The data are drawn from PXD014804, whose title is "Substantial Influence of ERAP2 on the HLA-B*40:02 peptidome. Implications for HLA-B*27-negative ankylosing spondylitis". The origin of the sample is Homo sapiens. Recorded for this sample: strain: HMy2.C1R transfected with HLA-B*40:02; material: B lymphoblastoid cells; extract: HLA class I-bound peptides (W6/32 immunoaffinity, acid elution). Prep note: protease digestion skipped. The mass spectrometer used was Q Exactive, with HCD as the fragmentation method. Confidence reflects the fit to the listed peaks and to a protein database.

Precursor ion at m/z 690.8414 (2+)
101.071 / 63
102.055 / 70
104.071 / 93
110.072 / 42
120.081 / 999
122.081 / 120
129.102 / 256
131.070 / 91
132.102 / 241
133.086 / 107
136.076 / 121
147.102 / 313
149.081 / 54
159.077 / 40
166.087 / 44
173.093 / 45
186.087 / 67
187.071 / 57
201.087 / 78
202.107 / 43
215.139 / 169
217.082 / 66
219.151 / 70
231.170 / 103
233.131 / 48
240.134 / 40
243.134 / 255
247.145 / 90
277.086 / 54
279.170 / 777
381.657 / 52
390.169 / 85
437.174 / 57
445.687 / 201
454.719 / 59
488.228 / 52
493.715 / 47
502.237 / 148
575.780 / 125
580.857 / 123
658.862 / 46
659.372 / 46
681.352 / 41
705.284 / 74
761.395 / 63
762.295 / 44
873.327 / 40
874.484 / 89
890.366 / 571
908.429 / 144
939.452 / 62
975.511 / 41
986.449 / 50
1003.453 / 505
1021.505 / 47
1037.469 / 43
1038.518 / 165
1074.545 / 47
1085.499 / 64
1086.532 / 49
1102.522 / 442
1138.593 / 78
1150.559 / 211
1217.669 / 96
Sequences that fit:
- KEM(ox)DNAGQLVFL	90%
Bond coverage: 6 of 11; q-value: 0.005; Protein: Palmitoyl-protein thioesterase 1 (PPT1, P50897); Species: Homo sapiens; Observed mass: 1379.668 Da; Residues the ladder does not order: K1-A6
Peak labels:
101.071 / 63 imm(Q)
102.055 / 70 imm(E)
104.071 / 93 n/a
110.072 / 42 n/a
120.081 / 999 imm(F)
122.081 / 120 n/a
129.102 / 256 n/a
131.070 / 91 n/a
132.102 / 241 y1+
133.086 / 107 n/a
136.076 / 121 n/a
147.102 / 313 n/a
149.081 / 54 n/a
159.077 / 40 n/a
166.087 / 44 n/a
173.093 / 45 n/a
186.087 / 67 internal NA
187.071 / 57 n/a
201.087 / 78 n/a
202.107 / 43 n/a
215.139 / 169 n/a
217.082 / 66 n/a
219.151 / 70 internal VF-CO
231.170 / 103 n/a
233.131 / 48 n/a
240.134 / 40 b2-H2O+
243.134 / 255 n/a
247.145 / 90 internal VF
277.086 / 54 internal EM(ox)
279.170 / 777 y2+
381.657 / 52 b7++
390.169 / 85 n/a
437.174 / 57 b8-NH3++
445.687 / 201 b8++
454.719 / 59 n/a
488.228 / 52 n/a
493.715 / 47 b9-NH3++
502.237 / 148 b9++
575.780 / 125 n/a
580.857 / 123 n/a
658.862 / 46 n/a
659.372 / 46 y6-NH3+
681.352 / 41 n/a
705.284 / 74 b6+
761.395 / 63 n/a
762.295 / 44 n/a
873.327 / 40 b8-NH3+
874.484 / 89 n/a
890.366 / 571 b8+
908.429 / 144 n/a
939.452 / 62 b9-CH4SO+
975.511 / 41 n/a
986.449 / 50 n/a
1003.453 / 505 b9+
1021.505 / 47 n/a
1037.469 / 43 n/a
1038.518 / 165 b10-CH4SO+
1074.545 / 47 n/a
1085.499 / 64 b10-NH3+
1086.532 / 49 n/a
1102.522 / 442 b10+
1138.593 / 78 n/a
1150.559 / 211 n/a
1217.669 / 96 n/a